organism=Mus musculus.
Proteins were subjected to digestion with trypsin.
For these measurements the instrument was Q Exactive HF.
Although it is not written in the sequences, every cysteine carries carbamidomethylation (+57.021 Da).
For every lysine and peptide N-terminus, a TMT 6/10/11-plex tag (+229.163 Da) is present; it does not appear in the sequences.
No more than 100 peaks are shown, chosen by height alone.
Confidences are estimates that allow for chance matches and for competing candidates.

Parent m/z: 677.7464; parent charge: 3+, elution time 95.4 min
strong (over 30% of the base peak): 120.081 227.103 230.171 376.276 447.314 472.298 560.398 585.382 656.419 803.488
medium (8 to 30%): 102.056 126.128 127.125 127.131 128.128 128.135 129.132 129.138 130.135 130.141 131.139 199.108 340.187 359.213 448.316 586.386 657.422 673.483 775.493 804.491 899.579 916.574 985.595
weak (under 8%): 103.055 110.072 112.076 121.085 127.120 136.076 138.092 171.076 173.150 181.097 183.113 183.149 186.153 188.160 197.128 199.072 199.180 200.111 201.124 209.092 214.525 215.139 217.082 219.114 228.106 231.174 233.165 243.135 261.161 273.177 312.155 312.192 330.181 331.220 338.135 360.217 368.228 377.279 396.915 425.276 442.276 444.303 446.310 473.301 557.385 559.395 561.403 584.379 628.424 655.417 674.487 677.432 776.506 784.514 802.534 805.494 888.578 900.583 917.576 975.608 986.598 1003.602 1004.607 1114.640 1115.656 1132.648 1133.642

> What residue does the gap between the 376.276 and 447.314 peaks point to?
Gap 71.038: alanine (A), residue mass 71.037.

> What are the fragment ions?
m/z 376.276: y1 +K
m/z 447.314: y2 +A
m/z 560.398: y3 +L
m/z 673.483: y4 +I
m/z 899.579: y6 +PE
m/z 359.213: b1 +E
m/z 472.298: b2 +L
m/z 585.382: b3 +L
m/z 656.419: b4 +A
m/z 803.488: b5 +F
m/z 916.574: b6 +L
m/z 1003.602: b7 +S
m/z 1132.648: b8 +E
m/z 784.514: y5-18
m/z 985.595: b7-18
m/z 1114.640: b8-18
m/z 331.220: a1
m/z 444.303: a2
m/z 557.385: a3
m/z 628.424: a4
m/z 775.493: a5
m/z 888.578: a6
m/z 975.608: a7
m/z 183.113: LS-18 internal
m/z 199.072: SE-18 internal
m/z 199.108: EP-28 internal
m/z 201.124: LS internal
m/z 209.092: EP-18 internal
m/z 215.139: EI-28 internal
m/z 217.082: SE internal
m/z 219.114: AF internal
m/z 227.103: EP internal
m/z 233.165: FL-28 internal
m/z 243.135: EI internal
m/z 261.161: FL internal
m/z 340.187: PEI internal
m/z 102.056: imm E
m/z 120.081: imm F
m/z 230.171: whole tag
m/z 126.128: tag reporter
m/z 127.120: tag reporter
m/z 127.125: tag reporter
m/z 127.131: tag reporter
m/z 128.128: tag reporter
m/z 128.135: tag reporter
m/z 129.132: tag reporter
m/z 129.138: tag reporter
m/z 130.135: tag reporter
m/z 130.141: tag reporter
m/z 131.139: tag reporter
m/z 121.085: imm F isotope
m/z 200.111: EP-28 internal isotope
m/z 228.106: EP internal isotope
m/z 231.174: whole tag isotope
m/z 360.217: b1 isotope
m/z 377.279: y1 isotope
m/z 448.316: y2 isotope
m/z 473.301: b2 isotope
m/z 561.403: y3 isotope
m/z 586.386: b3 isotope
m/z 657.422: b4 isotope
m/z 674.487: y4 isotope
m/z 804.491: b5 isotope
m/z 805.494: b5 2nd isotope
m/z 900.583: y6 isotope
m/z 917.576: b6 isotope
m/z 986.598: b7-18 isotope
m/z 1004.607: b7 isotope
m/z 1133.642: b8 isotope

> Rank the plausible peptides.
ELLAFLSEPEILAK
Confidence in the match: firm

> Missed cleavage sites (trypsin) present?
None.

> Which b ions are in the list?
b1, b2, b3, b4, b5, b6, b7 and b8.

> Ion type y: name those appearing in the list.
y1, y2, y3, y4 and y6.

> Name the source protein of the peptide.
RAB7A-interacting MON1-CCZ1 complex subunit 1 (Rimoc1, Q8BR90), residues 98 to 111.